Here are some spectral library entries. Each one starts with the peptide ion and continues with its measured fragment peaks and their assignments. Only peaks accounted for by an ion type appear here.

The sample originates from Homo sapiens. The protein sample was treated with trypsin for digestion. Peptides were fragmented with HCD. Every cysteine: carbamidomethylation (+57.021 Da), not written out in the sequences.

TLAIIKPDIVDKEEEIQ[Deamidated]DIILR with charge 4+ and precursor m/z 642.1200
- 1258.661	101 y10+
- 1130.611	72 b20-H2O++
- 1129.627	106 y9+
- 1000.568	71 y8+
- 963.515	107 y16++
- 871.530	98 y7+
- 758.439	169 y6+
- 629.397	133 y5+
- 514.372	151 y4+
- 401.288	101 y3+
- 326.171	137 internal-PDI
- 288.202	87 y2+
- 286.176	75 b3+
- 215.139	274 b2+
- 187.144	999 a2+
- 175.119	191 y1+
Est. probability: 0.90

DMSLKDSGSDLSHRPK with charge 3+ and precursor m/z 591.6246
- 1036.420	464 b10+
- 763.900	701 y14++
- 720.380	414 y13++
- 664.345	717 y12++ isotope
- 663.843	681 y12++
- 624.358	999 y5+
- 599.796	582 y11++
- 585.959	599 parent-H2O+++ isotope
- 585.622	354 parent-H2O+++
- 553.284	469 y15+++
- 542.285	174 y10++
- 537.325	593 y4+
- 509.937	474 y14+++ isotope
- 509.603	444 y14+++
- 400.267	292 y3+
- 369.224	384 y6++
- 334.107	405 b3+
- 316.096	339 b3-H2O+
- 312.683	378 y5++
- 269.167	476 y4++
- 247.075	449 b2+
- 244.166	365 y2+
- 219.080	967 a2+
- 129.103	712 y1-H2O+
- 110.071	172 H immonium
Est. probability: 0.99